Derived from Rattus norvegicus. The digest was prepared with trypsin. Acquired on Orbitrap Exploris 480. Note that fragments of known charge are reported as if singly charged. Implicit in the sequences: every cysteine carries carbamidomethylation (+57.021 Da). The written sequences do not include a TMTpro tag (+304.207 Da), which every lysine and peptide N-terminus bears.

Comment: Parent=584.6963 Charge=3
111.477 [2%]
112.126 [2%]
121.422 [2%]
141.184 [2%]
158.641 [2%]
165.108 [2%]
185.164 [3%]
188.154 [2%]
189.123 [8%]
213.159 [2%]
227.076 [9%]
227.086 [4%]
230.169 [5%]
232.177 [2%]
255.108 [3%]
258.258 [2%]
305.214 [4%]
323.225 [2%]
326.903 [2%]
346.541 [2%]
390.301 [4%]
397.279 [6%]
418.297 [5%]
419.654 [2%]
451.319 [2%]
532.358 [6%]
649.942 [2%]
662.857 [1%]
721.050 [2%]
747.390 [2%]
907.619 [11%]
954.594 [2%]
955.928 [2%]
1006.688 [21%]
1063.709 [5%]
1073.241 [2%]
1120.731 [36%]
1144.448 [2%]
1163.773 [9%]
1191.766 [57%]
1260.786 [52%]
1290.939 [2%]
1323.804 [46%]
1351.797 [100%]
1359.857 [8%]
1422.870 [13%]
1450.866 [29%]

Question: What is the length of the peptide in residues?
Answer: 12 residues in total.

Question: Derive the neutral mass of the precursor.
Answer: By the relation M = (m/z − 1.00728) × 3, M is 1751.067 Da.

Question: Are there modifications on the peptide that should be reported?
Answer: No reportable modification.

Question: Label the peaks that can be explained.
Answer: 189.123 y2 +VA | 418.297 b1 +I | 907.619 b3 +KG | 1006.688 b4 +V | 1063.709 b5 +G | 532.358 b5(2+) | 1120.731 b6 +G | 1191.766 b7 +A | 1351.797 b8 +C | 1450.866 b9 +V | 390.301 a1 | 1163.773 a7 | 1323.804 a8 | 1422.870 a9 | 185.164 internal VL-28 | 213.159 internal VL | 305.214 whole tag

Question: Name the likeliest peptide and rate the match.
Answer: IKGVGGACVLVA, 0.99

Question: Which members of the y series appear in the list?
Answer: y2.

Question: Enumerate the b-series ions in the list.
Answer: b1, b3, b4, b5, b6, b7, b8 and b9.